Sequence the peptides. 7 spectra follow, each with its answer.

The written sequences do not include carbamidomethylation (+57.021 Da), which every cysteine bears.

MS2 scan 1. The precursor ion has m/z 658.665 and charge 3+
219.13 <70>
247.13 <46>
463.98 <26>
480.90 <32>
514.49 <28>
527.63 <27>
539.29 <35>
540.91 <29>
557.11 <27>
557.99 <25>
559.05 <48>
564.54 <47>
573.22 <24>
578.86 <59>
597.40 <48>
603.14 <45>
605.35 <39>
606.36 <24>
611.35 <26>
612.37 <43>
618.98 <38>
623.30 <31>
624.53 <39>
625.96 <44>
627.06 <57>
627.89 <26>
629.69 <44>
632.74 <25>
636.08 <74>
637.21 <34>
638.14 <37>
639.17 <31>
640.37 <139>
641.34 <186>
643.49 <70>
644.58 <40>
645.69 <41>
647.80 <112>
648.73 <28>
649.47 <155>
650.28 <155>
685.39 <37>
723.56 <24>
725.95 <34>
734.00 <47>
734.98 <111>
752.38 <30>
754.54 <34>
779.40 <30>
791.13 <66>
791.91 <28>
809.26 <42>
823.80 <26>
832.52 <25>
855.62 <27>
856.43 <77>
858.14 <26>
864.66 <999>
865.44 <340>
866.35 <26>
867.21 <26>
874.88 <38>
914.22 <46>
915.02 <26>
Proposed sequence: FVFISVHDYNFPDFVK [very high]
Species: Ceratopteris richardii | Neutral mass: 1972.973 Da
Peak labels: 605.35 y5, 752.38 y6, 641.34 y10(2+), 864.66 y14(2+), 247.13 b2, 219.13 a2

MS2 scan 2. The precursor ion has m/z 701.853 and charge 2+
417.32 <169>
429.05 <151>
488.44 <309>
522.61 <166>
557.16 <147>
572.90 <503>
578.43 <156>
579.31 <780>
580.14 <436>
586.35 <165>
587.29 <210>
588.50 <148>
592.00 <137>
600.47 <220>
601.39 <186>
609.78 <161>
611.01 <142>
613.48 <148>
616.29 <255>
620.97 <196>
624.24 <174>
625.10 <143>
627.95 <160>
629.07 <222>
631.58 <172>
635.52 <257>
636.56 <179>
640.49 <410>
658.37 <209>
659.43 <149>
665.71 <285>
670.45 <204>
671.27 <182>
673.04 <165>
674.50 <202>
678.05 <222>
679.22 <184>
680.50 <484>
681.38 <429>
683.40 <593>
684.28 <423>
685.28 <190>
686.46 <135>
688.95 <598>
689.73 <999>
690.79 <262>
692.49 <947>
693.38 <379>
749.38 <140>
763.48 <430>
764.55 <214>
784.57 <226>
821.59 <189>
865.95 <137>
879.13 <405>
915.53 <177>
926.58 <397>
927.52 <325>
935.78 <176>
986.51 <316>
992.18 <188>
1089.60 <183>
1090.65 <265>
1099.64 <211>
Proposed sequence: ALEYYFQALER [very high]
Neutral mass: 1401.691 Da
Peak labels: 417.32 y3, 488.44 y4, 616.29 y5, 763.48 y6, 926.58 y7, 1089.60 y8, 640.49 b5, 915.53 b7, 986.51 b8, 1099.64 b9, 764.55 y6 M+1

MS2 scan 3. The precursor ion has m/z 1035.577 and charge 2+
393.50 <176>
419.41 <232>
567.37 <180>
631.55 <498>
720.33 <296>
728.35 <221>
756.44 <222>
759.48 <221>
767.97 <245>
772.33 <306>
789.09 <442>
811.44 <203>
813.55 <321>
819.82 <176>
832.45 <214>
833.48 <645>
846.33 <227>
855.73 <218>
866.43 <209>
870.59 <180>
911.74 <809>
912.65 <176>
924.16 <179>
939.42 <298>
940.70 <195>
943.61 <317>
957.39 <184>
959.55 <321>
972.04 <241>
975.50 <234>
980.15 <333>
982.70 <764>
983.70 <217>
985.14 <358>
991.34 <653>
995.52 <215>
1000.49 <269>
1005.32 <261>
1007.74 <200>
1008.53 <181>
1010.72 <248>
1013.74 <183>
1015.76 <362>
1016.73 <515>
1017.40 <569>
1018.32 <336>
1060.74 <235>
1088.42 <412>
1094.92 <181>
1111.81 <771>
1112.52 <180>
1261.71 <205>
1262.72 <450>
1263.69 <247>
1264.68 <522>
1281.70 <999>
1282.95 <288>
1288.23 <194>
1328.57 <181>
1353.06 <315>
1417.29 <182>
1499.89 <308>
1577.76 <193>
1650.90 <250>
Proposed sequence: LNDVEFAGIEAPVTQIILK [high]
Species: Ceratopteris richardii | Neutral mass: 2069.139 Da
Peak labels: 911.74 y8, 982.70 y9, 1111.81 y10, 1281.70 y12, 1353.06 y13, 1499.89 y14, 846.33 b8, 959.55 b9, 1088.42 b10, 855.73 y16-H2O(2+), 772.33 b7-NH3, 912.65 y8 M+1, 983.70 y9 M+1

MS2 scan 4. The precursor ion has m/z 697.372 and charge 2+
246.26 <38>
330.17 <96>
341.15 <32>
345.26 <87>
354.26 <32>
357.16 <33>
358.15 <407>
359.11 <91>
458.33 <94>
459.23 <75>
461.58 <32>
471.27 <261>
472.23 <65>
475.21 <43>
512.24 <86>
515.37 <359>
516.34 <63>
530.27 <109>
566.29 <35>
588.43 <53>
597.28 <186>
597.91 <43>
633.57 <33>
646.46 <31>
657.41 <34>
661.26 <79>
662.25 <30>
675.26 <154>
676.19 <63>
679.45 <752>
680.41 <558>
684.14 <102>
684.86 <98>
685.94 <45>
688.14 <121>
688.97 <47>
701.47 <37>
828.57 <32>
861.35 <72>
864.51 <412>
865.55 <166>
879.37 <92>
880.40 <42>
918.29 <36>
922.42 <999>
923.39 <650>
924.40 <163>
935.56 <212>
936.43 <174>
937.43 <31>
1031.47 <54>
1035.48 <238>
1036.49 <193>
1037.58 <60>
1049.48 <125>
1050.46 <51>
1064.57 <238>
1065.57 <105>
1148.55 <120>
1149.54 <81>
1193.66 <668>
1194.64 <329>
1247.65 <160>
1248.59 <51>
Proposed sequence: TVEEAYWGLVVK [very high]
Species: Ceratopteris richardii | Neutral mass: 1392.729 Da
Peak labels: 246.26 y2, 345.26 y3, 458.33 y4, 515.37 y5, 701.47 y6, 864.51 y7, 935.56 y8, 1064.57 y9, 1193.66 y10, 597.28 y10(2+), 330.17 b3, 459.23 b4, 530.27 b5, 879.37 b7, 936.43 b8, 1049.48 b9, 1148.55 b10, 1247.65 b11, 512.24 b5-H2O, 675.26 b6-H2O, 861.35 b7-H2O, 1031.47 b9-H2O, 516.34 y5 M+1, 676.19 b6-H2O M+1, 865.55 y7 M+1, 880.40 b7 M+1, 937.43 b8 M+1, 1050.46 b9 M+1, 1065.57 y9 M+1, 1149.54 b10 M+1, 1194.64 y10 M+1, 1248.59 b11 M+1

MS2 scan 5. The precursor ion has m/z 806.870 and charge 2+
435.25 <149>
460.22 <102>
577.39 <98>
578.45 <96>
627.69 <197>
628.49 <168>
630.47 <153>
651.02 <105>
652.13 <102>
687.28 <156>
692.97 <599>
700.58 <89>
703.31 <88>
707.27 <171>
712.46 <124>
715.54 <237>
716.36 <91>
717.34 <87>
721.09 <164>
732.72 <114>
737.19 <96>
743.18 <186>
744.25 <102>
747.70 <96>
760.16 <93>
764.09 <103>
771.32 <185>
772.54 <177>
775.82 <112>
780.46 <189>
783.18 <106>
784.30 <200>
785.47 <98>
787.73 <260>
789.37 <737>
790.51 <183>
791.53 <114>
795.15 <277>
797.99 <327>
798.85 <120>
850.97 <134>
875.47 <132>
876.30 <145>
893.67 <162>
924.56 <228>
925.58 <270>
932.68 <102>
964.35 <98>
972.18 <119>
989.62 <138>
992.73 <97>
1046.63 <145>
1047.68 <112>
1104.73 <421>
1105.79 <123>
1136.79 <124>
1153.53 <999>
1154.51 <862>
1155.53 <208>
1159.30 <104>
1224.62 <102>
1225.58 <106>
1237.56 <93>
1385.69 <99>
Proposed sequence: VECAPYEDDVLFR [very high]
Neutral mass: 1611.725 Da
Peak labels: 435.25 y3, 1153.53 y9, 577.39 y9(2+), 1224.62 y10, 692.97 y11(2+), 460.22 b4, 964.35 b8, 875.47 y7-H2O, 797.99 p-H2O(2+), 1154.51 y9 M+1

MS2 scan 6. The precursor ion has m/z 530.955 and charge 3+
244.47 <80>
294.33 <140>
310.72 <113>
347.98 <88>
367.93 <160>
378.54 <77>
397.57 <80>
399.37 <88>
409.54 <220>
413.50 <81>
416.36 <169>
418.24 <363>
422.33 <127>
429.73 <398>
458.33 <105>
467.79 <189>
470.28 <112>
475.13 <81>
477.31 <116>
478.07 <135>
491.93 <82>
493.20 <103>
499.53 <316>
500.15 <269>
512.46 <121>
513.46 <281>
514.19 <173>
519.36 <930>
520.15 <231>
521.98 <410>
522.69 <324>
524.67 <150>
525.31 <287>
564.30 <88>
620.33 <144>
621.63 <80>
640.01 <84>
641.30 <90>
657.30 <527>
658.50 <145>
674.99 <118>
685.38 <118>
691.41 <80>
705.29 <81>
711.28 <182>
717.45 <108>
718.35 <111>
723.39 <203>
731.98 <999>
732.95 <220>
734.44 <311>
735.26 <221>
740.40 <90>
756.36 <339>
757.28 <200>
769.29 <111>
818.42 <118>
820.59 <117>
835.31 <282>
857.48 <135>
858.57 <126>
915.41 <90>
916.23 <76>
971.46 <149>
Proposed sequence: KNDEGLVTNTFKPK [very high]
Species: Ceratopteris richardii | Neutral mass: 1589.843 Da
Peak labels: 519.36 y4, 620.33 y5, 310.72 y5(2+), 734.44 y6, 418.24 y7(2+), 467.79 y8(2+), 674.99 y12(2+), 731.98 y13(2+), 657.30 b6, 756.36 b7, 378.54 b7(2+), 857.48 b8, 971.46 b9, 757.28 b7 M+1

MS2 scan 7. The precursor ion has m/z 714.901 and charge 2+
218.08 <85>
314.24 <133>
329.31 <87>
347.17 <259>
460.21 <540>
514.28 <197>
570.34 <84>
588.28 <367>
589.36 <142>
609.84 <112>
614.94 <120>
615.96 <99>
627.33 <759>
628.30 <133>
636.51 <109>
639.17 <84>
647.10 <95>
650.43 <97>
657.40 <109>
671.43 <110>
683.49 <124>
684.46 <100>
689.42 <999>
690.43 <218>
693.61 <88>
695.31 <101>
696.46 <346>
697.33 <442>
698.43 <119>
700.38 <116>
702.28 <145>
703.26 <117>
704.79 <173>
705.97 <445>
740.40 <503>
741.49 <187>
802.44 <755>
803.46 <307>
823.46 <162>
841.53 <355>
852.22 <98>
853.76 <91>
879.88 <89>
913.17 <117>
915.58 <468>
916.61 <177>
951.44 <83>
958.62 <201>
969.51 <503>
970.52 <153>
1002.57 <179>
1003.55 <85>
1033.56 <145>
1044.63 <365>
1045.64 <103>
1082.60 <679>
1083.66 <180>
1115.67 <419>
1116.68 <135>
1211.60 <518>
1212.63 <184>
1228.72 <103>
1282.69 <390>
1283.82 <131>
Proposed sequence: AEIAELITQLEAK [very high]
Species: Ceratopteris richardii | Neutral mass: 1427.787 Da
Peak labels: 218.08 y2, 347.17 y3, 460.21 y4, 588.28 y5, 689.42 y6, 802.44 y7, 915.58 y8, 1044.63 y9, 1115.67 y10, 1228.72 y11, 614.94 y11(2+), 314.24 b3, 514.28 b5, 627.33 b6, 740.40 b7, 841.53 b8, 969.51 b9, 1082.60 b10, 1211.60 b11, 1282.69 b12, 570.34 y5-H2O, 823.46 b8-H2O, 951.44 b9-H2O, 705.97 p-H2O(2+), 589.36 y5 M+1, 628.30 b6 M+1, 690.43 y6 M+1, 741.49 b7 M+1, 803.46 y7 M+1, 916.61 y8 M+1, 970.52 b9 M+1, 1045.64 y9 M+1, 1083.66 b10 M+1, 1116.68 y10 M+1, 1212.63 b11 M+1, 1283.82 b12 M+1

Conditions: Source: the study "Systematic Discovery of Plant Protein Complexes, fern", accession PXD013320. The sample originates from Ceratopteris richardii. The protein sample was treated with trypsin for digestion. These spectra were measured on Orbitrap Fusion. Fragment masses are of low resolution, good to about 0.5 m/z.